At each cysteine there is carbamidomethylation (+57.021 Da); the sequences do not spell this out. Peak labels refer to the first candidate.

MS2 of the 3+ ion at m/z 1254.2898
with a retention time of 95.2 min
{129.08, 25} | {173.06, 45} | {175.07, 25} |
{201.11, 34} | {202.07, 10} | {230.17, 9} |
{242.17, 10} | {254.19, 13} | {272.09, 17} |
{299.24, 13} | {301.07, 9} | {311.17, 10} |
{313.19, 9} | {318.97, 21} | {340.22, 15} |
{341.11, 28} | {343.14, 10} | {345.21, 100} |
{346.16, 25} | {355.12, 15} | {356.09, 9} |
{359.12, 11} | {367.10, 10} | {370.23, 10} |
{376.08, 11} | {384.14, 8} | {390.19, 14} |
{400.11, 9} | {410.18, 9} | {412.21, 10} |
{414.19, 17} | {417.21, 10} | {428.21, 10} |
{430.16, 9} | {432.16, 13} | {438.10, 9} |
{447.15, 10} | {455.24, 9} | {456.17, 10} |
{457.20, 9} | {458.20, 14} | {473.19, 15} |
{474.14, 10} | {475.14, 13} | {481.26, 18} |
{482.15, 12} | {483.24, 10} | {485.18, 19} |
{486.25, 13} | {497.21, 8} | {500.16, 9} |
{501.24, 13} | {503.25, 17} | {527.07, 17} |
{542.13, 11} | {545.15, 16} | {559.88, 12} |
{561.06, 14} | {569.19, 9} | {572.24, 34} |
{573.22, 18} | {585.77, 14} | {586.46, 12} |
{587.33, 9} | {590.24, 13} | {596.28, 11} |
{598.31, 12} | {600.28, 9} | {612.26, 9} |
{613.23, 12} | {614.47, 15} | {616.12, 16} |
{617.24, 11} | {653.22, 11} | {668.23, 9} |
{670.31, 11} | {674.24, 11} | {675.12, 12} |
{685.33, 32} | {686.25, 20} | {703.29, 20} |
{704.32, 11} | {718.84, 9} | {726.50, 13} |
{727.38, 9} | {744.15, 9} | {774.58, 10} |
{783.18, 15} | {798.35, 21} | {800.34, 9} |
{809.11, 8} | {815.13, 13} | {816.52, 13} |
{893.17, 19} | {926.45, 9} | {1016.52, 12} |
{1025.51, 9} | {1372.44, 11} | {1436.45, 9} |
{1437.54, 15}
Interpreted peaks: [(175.07, "y1"), (345.21, "y3"), (1025.51, "y9"), (670.31, "y13++"), (718.84, "y14++"), (201.11, "b2"), (272.09, "b3"), (359.12, "b4"), (590.24, "b6"), (703.29, "b7"), (341.11, "b4-H2O"), (572.24, "b6-H2O"), (685.33, "b7-H2O"), (798.35, "b8-H2O"), (926.45, "b9-H2O"), (173.06, "a2"), (704.32, "b7 M+1")]
Top candidate: TVASCALLQAATQLGYQTVGYKPVASGSEM[Oxidation]TTDGLR [90%]
Chemical formula: C160H262N44O56S2 | Error: +0.7 ppm | Explained intensity: 30% | Cleavages seen: 10 of 35 | Order taken from the database: T1-V2, C5-A6, L8-K22, V24-G27, S28-D33, G34-L35

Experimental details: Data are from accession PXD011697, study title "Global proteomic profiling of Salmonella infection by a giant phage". Sample from Salmonella phage SPN3US. Sample details: material: cells; medium: M9CA medium with glucose. The peptides come from proteins digested with trypsin. Instrument used: Orbitrap Fusion Lumos. Fragment masses are of low resolution, good to about 0.5 m/z.